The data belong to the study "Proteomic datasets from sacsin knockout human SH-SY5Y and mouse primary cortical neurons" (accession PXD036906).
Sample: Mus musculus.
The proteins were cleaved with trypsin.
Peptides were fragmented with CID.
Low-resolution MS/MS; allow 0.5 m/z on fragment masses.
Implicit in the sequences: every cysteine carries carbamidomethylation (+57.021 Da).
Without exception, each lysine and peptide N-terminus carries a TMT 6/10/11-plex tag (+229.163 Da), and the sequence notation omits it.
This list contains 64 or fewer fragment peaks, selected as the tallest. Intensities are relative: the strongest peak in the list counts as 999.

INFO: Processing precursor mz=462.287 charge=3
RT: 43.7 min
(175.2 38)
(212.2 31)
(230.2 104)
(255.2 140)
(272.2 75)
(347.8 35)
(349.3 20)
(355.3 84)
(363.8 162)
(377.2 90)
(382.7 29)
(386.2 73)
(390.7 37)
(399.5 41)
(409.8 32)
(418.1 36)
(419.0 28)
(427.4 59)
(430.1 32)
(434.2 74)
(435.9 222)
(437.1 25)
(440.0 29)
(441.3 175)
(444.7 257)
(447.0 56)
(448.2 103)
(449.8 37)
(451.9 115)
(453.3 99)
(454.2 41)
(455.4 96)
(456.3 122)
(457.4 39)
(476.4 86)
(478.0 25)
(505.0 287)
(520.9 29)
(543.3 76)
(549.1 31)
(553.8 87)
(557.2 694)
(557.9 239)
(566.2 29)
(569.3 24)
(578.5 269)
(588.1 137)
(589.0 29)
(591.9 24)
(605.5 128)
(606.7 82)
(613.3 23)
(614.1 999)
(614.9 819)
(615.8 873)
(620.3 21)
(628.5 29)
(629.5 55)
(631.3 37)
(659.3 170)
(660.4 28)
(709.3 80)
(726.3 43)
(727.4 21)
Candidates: {"FGPGAPKPR": "secure"}
Mods: only the fixed ones
Elemental formula: C59[13C]8H107N15[15N]2O14
Theoretical neutral mass: 1383.8392 Da
Intensity explained: 28%
Backbone bonds with an ion: 7 of 8
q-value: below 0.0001
Protein's organism: Mus musculus
Precursor neutral mass: 1383.839 Da
Order not fixed by the main ion series: P3-G4
Assignments: 557.2: b(7)++; 505.0: y(8)++; 659.3: b(5)+; 363.8: y(4)++; 255.2: y(2)-NH3+; 588.1: b(4)+; 456.3: precursor-H2O+++; 377.2: b(1)+; 476.4: y(7)++; 272.2: y(2)+; 434.2: b(2)+; 629.5: y(3)+; 726.3: y(4)+; 175.2: y(1)+; 589.0: b(4)+ iso1; 660.4: b(5)+ iso1; 727.4: y(4)+ iso1; 349.3: a(1)+